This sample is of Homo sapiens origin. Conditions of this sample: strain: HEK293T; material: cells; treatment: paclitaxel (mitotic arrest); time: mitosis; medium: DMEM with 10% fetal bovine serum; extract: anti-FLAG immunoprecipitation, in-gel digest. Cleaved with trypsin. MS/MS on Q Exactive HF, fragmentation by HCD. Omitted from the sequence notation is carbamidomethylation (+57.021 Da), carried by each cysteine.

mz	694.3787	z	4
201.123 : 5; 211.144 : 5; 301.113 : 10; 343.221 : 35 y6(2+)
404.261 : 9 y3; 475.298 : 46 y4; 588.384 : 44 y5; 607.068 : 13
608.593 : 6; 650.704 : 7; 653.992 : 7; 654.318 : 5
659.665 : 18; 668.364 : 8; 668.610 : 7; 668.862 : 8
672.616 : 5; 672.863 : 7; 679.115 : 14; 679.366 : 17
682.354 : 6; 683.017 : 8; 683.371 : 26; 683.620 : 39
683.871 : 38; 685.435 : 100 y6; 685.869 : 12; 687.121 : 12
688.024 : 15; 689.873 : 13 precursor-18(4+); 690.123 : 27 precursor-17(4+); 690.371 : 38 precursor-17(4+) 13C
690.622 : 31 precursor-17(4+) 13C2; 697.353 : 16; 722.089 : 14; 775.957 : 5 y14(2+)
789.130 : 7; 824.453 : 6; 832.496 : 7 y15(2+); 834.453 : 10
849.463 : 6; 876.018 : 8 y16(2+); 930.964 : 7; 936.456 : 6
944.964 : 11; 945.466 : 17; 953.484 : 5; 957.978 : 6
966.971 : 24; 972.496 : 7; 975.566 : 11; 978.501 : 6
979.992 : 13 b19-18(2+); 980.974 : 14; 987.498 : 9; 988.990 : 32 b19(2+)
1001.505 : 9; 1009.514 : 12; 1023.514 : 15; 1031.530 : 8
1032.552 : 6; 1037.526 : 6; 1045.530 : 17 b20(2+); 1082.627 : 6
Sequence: NADLSITLGTSLQIRPSGNLPLATKR + a potassium ion in place of a proton (+37.956 Da) (site open)
Confidence: possible, 40%